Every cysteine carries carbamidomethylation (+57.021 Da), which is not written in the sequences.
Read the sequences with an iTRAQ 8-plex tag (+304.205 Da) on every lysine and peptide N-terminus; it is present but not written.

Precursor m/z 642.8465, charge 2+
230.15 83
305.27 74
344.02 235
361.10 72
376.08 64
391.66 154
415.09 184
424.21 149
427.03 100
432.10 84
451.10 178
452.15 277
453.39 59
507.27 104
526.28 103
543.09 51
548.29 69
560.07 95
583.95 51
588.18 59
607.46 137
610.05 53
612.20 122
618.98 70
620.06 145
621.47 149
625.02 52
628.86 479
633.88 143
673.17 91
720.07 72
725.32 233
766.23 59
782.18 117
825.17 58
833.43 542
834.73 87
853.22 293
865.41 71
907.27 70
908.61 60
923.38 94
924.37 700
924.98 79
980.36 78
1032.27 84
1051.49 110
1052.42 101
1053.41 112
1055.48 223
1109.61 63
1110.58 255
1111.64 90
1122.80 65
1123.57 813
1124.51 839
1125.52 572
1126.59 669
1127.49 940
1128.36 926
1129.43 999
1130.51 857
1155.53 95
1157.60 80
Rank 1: FCLGAAWR (near certain)
Elemental formula: C52[13C]7H89N16[15N]O13S; Theoretical neutral mass: 1283.6752 Da; Error: +2.6 ppm; Taxon: Saccharomyces cerevisiae; Neutral mass: 1283.678 Da
Peak labels: 361.10 -> y2 | 432.10 -> y3 | 560.07 -> y5 | 673.17 -> y6 | 833.43 -> y7 | 452.15 -> b1 | 612.20 -> b2 | 725.32 -> b3 | 782.18 -> b4 | 853.22 -> b5 | 924.37 -> b6 | 1110.58 -> b7 | 344.02 -> y2-NH3 | 415.09 -> y3-NH3 | 543.09 -> y5-NH3 | 424.21 -> a1 | 633.88 -> precursor-H2O^2 | 1111.64 -> b7 M+1

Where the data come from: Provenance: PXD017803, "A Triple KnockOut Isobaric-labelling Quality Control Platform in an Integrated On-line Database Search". The sample was obtained from Saccharomyces cerevisiae. Digested with trypsin. MS/MS fragmentation: CID. Fragment masses are of low resolution, good to about 0.5 m/z.